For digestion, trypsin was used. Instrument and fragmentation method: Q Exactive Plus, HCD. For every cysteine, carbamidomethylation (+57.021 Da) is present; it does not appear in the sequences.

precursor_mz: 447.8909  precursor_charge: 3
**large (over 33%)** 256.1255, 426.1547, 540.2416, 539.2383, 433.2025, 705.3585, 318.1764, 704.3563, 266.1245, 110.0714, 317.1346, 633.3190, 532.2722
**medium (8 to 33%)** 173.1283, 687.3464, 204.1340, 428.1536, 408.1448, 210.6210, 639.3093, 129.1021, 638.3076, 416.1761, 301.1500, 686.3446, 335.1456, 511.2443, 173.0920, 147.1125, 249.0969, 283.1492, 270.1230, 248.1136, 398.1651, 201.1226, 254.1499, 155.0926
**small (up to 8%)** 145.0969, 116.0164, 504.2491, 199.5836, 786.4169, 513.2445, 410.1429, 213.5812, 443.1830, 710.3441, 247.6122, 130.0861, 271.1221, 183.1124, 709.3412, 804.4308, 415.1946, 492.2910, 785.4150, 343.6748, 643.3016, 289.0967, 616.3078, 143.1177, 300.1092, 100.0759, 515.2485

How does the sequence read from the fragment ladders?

The neutral mass calculated from the precursor m/z 447.8909 and charge 3+ is 1340.651 Da.

y ladder, starting at 19.018 for water plus a proton, read from the C-terminus:
y1 147.1125: +128.0947 = K
y2 204.1340: +57.0215 = G
y3 318.1764: +114.0424 = N
y4 433.2025: +115.0261 = D
y5 532.2722: +99.0697 = V
y6 633.3190: +101.0468 = T
y7 704.3563: +71.0373 = A
End of the y ladder to MH+: 637.30 = an open gap

With a proton (1.007) as the starting point, the b ladder from the N-terminus reads:
b2 266.1245: +265.1172 = a gap consistent with H + Q
b3 426.1547: +160.0302 = C(+57.02)
b4 539.2383: +113.0836 = L/I
b5 638.3076: +99.0693 = V
b6 709.3412: +71.0336 = A

Reading, N- to C-terminus: <gap 265.1172>CLVATVDNGK (unresolved stretches are given as masses). Each L may be isoleucine.

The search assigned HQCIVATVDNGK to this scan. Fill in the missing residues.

265.1172: HQ, 265.117 by calculation
Peptide mass: 1340.651 Da (calculated).

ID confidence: 0.99
Explained peaks:
- 110.0714: Imm-H
- 129.1021: y1-H2O
- 130.0861: y1-NH3
- 145.0969: int. AT-CO
- 147.1125: y1
- 173.0920: int. AT
- 173.1283: int. TV-CO
- 183.1124: int. TV-H2O
- 201.1226: int. TV
- 204.1340: y2
- 213.5812: b3²⁺
- 248.1136: b2-H2O
- 249.0969: b2-NH3
- 266.1245: b2
- 270.1230: b4²⁺
- 289.0967: int. QC
- 301.1500: y3-NH3
- 318.1764: y3
- 343.6748: y7-H2O²⁺
- 408.1448: b3-H2O
- 415.1946: y4-H2O
- 416.1761: y4-NH3
- 426.1547: b3
- 433.2025: y4
- 511.2443: a4
- 515.2485: y5-NH3
- 532.2722: y5
- 539.2383: b4
- 633.3190: y6
- 638.3076: b5
- 686.3446: y7-H2O
- 704.3563: y7
- 709.3412: b6
- 785.4150: y8-H2O